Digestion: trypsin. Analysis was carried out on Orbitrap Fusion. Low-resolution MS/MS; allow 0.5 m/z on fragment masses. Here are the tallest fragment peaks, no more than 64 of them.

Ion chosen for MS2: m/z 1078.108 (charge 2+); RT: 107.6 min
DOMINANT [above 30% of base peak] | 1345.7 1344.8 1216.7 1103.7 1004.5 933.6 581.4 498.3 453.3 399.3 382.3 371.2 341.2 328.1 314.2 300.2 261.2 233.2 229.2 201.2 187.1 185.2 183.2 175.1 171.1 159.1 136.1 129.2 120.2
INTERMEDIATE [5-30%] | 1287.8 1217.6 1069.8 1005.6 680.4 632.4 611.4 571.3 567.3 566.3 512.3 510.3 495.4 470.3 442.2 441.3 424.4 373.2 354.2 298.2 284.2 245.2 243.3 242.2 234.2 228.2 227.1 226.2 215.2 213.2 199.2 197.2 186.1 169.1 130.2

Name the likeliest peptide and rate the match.
VANNVLSLGALVATAEATAITR
Conf.: 0.99

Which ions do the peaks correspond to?
b2 at 171.1; y1 at 175.1; a4 or y3-H2O at 371.2; b4 at 399.3; y4-H2O at 442.2; a5 at 470.3; b5 at 498.3; b6 at 611.4; y6 at 632.4; b7-H2O at 680.4; y9 at 933.6; y10 at 1004.5; y10 M+1 at 1005.6; y11 at 1103.7; y12 at 1216.7; y12 M+1 at 1217.6; y13 at 1287.8; y14 at 1344.8; y14 M+1 at 1345.7